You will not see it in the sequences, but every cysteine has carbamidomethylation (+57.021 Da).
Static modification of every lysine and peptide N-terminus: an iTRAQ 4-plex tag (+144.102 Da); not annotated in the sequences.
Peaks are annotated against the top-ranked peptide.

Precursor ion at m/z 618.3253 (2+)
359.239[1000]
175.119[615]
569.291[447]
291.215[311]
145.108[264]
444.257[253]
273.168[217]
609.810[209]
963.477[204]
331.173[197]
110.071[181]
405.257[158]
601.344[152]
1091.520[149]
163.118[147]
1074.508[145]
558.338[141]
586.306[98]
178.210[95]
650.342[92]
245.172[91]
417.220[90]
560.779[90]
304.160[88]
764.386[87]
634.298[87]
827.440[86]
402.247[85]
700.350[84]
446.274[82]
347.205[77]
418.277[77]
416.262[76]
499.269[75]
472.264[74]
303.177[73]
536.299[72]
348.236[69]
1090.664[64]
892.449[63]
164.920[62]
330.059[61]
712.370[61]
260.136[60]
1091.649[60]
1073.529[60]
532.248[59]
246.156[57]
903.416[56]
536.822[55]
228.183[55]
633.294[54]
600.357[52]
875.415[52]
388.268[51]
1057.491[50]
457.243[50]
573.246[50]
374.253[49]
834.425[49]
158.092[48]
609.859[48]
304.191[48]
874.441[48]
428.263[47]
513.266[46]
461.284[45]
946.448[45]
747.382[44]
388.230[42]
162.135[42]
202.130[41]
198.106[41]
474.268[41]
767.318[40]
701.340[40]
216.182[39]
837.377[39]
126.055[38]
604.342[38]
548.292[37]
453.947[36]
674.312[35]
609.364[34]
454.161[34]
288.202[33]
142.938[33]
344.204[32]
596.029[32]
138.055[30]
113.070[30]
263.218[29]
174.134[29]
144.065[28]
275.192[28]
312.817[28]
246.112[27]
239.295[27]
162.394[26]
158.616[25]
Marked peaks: y_1 +K = 291.215 | y_2 +N = 405.257 | y_3 +M = 536.299 | y_4 +N = 650.342 | y_5 +N = 764.386 | y_6 +Q = 892.449 | y_7 +A = 963.477 | b_1 +Q = 273.168 | b_2 +A = 344.204 | b_3 +Q = 472.264 | b_4 +N = 586.306 | b_5 +N = 700.350 | y_2-NH3 = 388.230 | y_6-NH3 = 875.415 | y_7-NH3 = 946.448 | a_1 = 245.172 | precursor-NH3++ = 609.810 | intact tag = 145.108
Leading candidate: QAQNNMNK
Estimated probability: 99%
PTMs: only the fixed ones | Calculated monoisotopic mass: 1234.6332 Da | Precursor error: +2.3 ppm | Intensity explained: 24% | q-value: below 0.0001 | Protein's organism: Mus musculus | Stretches of unproven order: none

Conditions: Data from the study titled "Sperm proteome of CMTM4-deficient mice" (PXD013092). Biological source: Mus musculus. Experimental condition: material: sperm; itraq mix: Cmtm4 knockout and wild type. Digest: trypsin. Mass spectrometer: Q Exactive.